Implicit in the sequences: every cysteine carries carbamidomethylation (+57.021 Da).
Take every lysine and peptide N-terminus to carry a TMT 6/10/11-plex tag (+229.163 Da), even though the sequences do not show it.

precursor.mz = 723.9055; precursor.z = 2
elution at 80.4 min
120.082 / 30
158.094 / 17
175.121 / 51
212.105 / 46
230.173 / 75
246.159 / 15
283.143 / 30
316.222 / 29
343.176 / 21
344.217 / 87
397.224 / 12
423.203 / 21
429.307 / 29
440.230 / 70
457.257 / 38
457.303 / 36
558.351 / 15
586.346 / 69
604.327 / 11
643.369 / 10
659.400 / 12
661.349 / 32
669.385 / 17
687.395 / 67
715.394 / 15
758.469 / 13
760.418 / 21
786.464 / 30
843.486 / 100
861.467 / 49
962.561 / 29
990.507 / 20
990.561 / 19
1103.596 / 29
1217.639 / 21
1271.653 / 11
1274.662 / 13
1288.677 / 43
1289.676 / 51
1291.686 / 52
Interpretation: NLETVGFPNAR 99%
PTMs: only the fixed ones; Calculated monoisotopic mass: 1445.7830 Da; Precursor error: +9.3 ppm; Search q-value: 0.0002; Protein match: 4Fe-4S ferredoxin, iron-sulfur binding (Dhaf_0257, B8G0Q6); Organism: Desulfitobacterium hafniense
Peaks accounted for:
| m/z | ion |
|---|---|
| 175.12 | y1 |
| 246.16 | y2 |
| 457.26 | y4 |
| 604.33 | y5 |
| 661.35 | y6 |
| 760.42 | y7 |
| 861.47 | y8 |
| 990.51 | y9 |
| 1103.60 | y10 |
| 344.22 | b1 |
| 457.30 | b2 |
| 586.35 | b3 |
| 687.40 | b4 |
| 786.46 | b5 |
| 843.49 | b6 |
| 990.56 | b7 |
| 158.09 | y1-NH3 |
| 343.18 | y3-NH3 |
| 440.23 | y4-NH3 |
| 669.39 | b4-H2O |
| 316.22 | a1 |
| 429.31 | a2 |
| 558.35 | a3 |
| 659.40 | a4 |
| 758.47 | a5 |
| 962.56 | a7 |
| 715.39 | precursor-NH3 2+ |
| 212.11 | int. PN |
| 283.14 | int. PNA |
| 120.08 | F immonium |
| 230.17 | cleaved tag |

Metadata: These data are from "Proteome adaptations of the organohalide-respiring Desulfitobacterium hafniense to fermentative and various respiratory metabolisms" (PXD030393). The material is from Desulfitobacterium hafniense DCB-2. Sample details: strain: DCB-2; material: cells; extract: OFF-Gel peptide fraction; fraction: 07. Proteolysis: trypsin. Note that the data were acquired on Orbitrap Fusion Lumos with HCD fragmentation.